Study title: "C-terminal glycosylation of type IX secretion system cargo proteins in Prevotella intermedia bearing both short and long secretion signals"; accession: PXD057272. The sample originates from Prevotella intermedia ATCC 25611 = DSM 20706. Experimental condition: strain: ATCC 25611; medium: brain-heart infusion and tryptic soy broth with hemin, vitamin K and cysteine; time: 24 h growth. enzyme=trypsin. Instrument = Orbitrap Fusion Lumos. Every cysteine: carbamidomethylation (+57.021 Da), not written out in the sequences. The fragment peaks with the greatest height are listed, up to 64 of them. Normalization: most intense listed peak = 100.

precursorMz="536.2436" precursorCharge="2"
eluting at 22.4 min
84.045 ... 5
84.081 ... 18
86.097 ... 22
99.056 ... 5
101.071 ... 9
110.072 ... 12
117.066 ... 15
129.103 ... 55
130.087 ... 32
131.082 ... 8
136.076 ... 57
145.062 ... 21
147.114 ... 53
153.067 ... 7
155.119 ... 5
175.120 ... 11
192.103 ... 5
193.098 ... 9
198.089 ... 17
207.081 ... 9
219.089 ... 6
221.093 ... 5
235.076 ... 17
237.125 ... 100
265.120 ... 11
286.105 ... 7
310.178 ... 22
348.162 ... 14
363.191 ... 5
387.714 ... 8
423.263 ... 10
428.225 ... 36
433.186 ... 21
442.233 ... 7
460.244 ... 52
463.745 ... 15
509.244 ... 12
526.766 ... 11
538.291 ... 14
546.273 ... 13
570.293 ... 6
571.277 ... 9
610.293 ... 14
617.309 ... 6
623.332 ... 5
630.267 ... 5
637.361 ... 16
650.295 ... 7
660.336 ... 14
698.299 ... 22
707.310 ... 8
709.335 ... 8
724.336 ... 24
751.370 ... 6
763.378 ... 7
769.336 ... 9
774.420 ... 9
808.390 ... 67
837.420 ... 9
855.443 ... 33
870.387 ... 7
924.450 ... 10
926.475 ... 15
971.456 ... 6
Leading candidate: M[+15.9949]SINTGGM[+15.9949]TK
ID confidence: 99%
PTMs: oxidation on M1 and oxidation on M8 | Elemental formula: C41H74N12O17S2 | Calculated monoisotopic mass: 1070.4736 Da | Mass error: -0.9 ppm | Share of listed intensity explained: 29% | Cleavages seen: 6 of 9 | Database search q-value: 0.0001 | Observed mass: 1070.473 Da | Order taken from the database: G6-T9
Peak annotations: {"y1-H2O": 129.103, "y1": 147.114, "y1-NH3": 130.087, "y7": 724.336, "imm(L/I)": 86.097, "imm(K-NH3)": 84.081, "b2": 235.076, "y6": 610.293, "y7-CH4SO": 660.336, "b3": 348.162, "y5": 509.244, "y9": 924.450, "a2": 207.081, "y8": 837.420, "y7-NH3": 707.310}